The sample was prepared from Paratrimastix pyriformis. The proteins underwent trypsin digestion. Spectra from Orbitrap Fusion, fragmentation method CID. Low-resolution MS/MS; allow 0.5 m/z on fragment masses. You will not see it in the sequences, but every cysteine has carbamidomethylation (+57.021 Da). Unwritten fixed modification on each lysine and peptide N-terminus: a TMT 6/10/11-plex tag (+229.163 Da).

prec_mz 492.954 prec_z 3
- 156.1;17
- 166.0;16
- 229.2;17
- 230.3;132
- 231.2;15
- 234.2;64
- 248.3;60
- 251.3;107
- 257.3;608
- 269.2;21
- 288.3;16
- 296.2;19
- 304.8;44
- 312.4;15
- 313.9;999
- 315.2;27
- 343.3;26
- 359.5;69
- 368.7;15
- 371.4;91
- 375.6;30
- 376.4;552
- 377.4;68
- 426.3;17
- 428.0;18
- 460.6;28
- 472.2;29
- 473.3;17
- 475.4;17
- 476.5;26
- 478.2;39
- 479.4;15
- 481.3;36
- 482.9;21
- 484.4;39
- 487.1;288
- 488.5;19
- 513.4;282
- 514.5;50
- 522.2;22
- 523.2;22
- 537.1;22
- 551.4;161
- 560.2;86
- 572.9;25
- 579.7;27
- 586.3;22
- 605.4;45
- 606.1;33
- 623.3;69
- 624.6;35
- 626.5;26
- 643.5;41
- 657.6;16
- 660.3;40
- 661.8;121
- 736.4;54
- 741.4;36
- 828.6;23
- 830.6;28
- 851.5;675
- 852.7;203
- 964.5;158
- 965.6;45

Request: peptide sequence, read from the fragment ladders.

Precursor (3+) at m/z 492.954: neutral mass 1475.840 Da.

y series read C-terminus first; origin at water plus a proton (19.018):
y1 376.4: +357.4 = K(+229.16)
y2 513.4: +137.0 = H
y3 626.5: +113.1 = L/I
y4 741.4: +114.9 = D
Step from the last y ion to MH+: 735.4 = a gap, not read here

b series from the N-terminal end, starting value H+ (1.007):
b2 522.2: +521.2 = a gap consistent with E + Y, after taking off the terminal +229.16
b3 623.3: +101.1 = T
b4 736.4: +113.1 = L/I
b5 851.5: +115.1 = D
b6 964.5: +113.0 = L/I
From the final b ion to the whole peptide (MH+ minus water): 494.3 = a gap consistent with H + K(+229.16)

The steps fix <gap 521.2>TLDLHK, where a mass stands for residues that they leave open. Each L may be isoleucine.

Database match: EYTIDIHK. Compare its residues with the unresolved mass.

[TMT6plex]-EY weighs 521.269, for the gap of 521.2.
The peptide's calculated mass is 1475.839 Da.

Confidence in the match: 0.99
Fragment assignments: y1 376.4 | y2 513.4 | y2++ 257.3 | y3 626.5 | y3++ 313.9 | y4 741.4 | y4++ 371.4 | y7++ 560.2 | b2 522.2 | b3 623.3 | b4 736.4 | b5 851.5 | b6 964.5 | b6++ 482.9 | b3-H2O 605.4 | p-H2O+++ 487.1 | y1 13C 377.4 | y2 13C 514.5 | b6 13C 965.6